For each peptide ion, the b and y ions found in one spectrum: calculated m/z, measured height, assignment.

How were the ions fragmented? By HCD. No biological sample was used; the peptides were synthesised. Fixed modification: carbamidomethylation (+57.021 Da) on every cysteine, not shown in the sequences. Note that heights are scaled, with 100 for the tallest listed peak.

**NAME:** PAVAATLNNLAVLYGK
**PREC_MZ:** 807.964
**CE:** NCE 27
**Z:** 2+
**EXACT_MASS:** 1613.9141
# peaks
147.1128   6.3 "y1"
169.0972   100.0 "b2"
204.1343   42.9 "y2"
268.1656   99.4 "b3"
339.2027   73.9 "b4"
367.1976   52.3 "y3"
410.2398   46.4 "b5"
480.2816   56.9 "y4"
511.2875   22.1 "b6"
579.3501   22.2 "y5"
624.3715   7.9 "b7"
638.8666   1.8 "y12++"
674.3852   1.6 "y13++"
723.9194   5.5 "y14++"
738.4145   4.2 "b8"
763.4713   8.0 "y7"
852.4574   5.3 "b9"
877.5142   13.1 "y8"
965.5414   6.6 "b10"
991.5571   48.7 "y9"
1036.5786   9.0 "b11"
1104.6411   33.0 "y10"
1135.6470   12.4 "b12"
1205.6888   53.7 "y11"
1248.7311   6.2 "b13"
1276.7260   40.3 "y12"
1347.7631   41.2 "y13"
1411.7944   3.3 "b14"
1446.8315   12.2 "y14"
1517.8687   3.3 "y15"
$$$$

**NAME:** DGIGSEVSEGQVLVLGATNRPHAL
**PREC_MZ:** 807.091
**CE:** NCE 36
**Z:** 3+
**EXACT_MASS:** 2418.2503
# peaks
132.1019   11.4 "y1"
173.0557   9.7 "b2"
286.1397   20.1 "b3"
340.1979   8.1 "y3"
343.1612   9.6 "b4"
437.2507   12.1 "y4"
468.7541   4.7 "y9++"
525.2961   9.4 "y10++"
559.2358   5.9 "b6"
593.3518   5.6 "y5"
631.3724   4.8 "y12++"
658.3043   6.0 "b7"
707.3947   11.5 "y6"
773.4467   6.1 "y15++"
808.4424   21.2 "y7"
837.9680   4.3 "y16++"
879.4796   19.0 "y8"
881.4839   10.0 "y17++"
936.5010   100.0 "y9"
1049.5851   84.6 "y10"
1067.5662   8.0 "y21++"
1148.6534   41.0 "y11"
1261.7375   35.7 "y12"
1360.8059   10.7 "y13"
$$$$

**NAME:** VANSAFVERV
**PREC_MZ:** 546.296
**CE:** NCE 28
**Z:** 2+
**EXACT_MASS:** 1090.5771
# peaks
118.0863   0.5 "y1"
171.1128   39.4 "b2"
274.1874   6.7 "y2"
285.1557   14.3 "b3"
325.1870   2.8 "y5++"
372.1878   9.2 "b4"
403.2299   16.8 "y3"
404.2216   3.6 "y7++"
443.2249   6.6 "b5"
461.2431   4.9 "y8++"
487.7563   7.1 "b9++"
496.7616   1.4 "y9++"
502.2984   35.7 "y4"
590.2933   2.1 "b6"
649.3668   100.0 "y5"
689.3617   0.5 "b7"
720.4039   57.3 "y6"
807.4359   53.1 "y7"
818.4043   1.2 "b8"
921.4789   86.4 "y8"
974.5054   2.1 "b9"
992.5160   34.2 "y9"
$$$$

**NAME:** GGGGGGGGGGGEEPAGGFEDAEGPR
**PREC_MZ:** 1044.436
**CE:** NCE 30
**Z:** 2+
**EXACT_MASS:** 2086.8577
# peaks
175.1190   4.8 "y1"
229.0931   2.9 "b4"
272.1717   6.0 "y2"
286.1146   5.8 "b5"
329.1932   32.2 "y3"
343.1360   5.8 "b6"
457.1790   3.4 "b8"
458.2358   3.7 "y4"
514.2004   4.1 "b9"
529.2729   22.9 "y5"
601.7755   3.5 "y12++"
644.2998   10.0 "y6"
757.2859   6.8 "b12"
773.3424   10.4 "y7"
886.3286   13.2 "b13"
920.4108   6.4 "y8"
930.3932   3.8 "y21++"
977.4323   14.8 "y9"
1034.4537   30.5 "y10"
1054.4185   4.9 "b15"
1105.4908   8.1 "y11"
1202.5437   100.0 "y12"
1331.5862   16.1 "y13"
1460.6288   4.1 "y14"
1517.6503   5.5 "y15"
1574.6718   6.0 "y16"
1631.6932   6.1 "y17"
$$$$

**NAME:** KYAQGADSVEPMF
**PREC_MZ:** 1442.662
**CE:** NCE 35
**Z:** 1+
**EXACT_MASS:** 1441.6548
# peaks
166.0863   4.1 "y1"
292.1656   10.7 "b2"
297.1267   34.9 "y2"
363.2027   18.2 "b3"
394.1795   70.5 "y3"
491.2613   24.5 "b4"
523.2221   34.6 "y4"
548.2827   14.4 "b5"
619.3198   49.0 "b6"
734.3468   100.0 "b7"
821.3788   35.3 "b8"
920.4472   59.7 "b9"
1049.4899   85.2 "b10"
$$$$

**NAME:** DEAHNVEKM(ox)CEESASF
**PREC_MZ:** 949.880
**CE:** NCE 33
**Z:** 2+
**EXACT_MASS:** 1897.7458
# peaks
166.0863   23.5 "y1"
245.0768   25.4 "b2"
253.1183   56.6 "y2"
316.1139   4.9 "b3"
324.1554   6.3 "y3"
453.1729   59.3 "b4"
567.2158   81.2 "b5"
666.2842   100.0 "b6"
666.7759   8.7 "y11++"
680.2688   14.1 "b11++"
744.7901   20.5 "b12++"
788.3062   29.8 "b13++"
792.3268   14.5 "y13++"
795.3268   89.4 "b7"
823.8247   14.0 "b14++"
867.3407   9.8 "b15++"
923.4218   16.4 "b8"
1070.4572   5.6 "b9"
$$$$